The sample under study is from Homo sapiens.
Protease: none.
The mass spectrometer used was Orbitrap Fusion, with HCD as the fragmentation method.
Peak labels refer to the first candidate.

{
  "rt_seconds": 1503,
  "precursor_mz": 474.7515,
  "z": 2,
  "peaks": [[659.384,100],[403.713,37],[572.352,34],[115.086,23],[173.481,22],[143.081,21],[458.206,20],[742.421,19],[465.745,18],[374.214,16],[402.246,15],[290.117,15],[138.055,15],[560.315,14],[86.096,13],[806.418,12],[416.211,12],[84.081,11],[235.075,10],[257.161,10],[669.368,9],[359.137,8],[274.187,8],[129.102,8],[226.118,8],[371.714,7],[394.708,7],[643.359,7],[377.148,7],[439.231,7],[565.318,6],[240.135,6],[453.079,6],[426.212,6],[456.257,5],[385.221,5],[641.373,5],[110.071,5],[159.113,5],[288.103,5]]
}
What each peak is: {"274.19": "y2 +RV", "402.25": "y3 +Q", "572.35": "y5 +VA", "659.38": "y6 +S", "806.42": "y7 +M[Oxidation]", "403.71": "y7++", "439.23": "y8++ +A", "143.08": "b2 +AA", "290.12": "b3 +M[Oxidation]", "377.15": "b4 +S", "416.21": "b8++", "257.16": "y2-NH3", "385.22": "y3-NH3", "456.26": "y4-NH3", "641.37": "y6-H2O", "742.42": "y7-CH4SO", "371.71": "y7-CH4SO++", "394.71": "y7-H2O++", "226.12": "b3-CH4SO", "359.14": "b4-H2O", "458.21": "b5-H2O", "115.09": "a2", "465.75": "p-H2O++", "235.08": "M[Oxidation]S internal"}
Potential peptides:
#1 AAM[Oxidation]SVAQRV	0.99
Modifications: oxidation on M3
Mass error: +2.7 ppm
Explained intensity: 73%
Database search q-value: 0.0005
Protein: ATP-dependent RNA helicase DHX15 (DHX15, O43143)
Observed mass: 947.488 Da
Order not shown by the fragments: V5-A6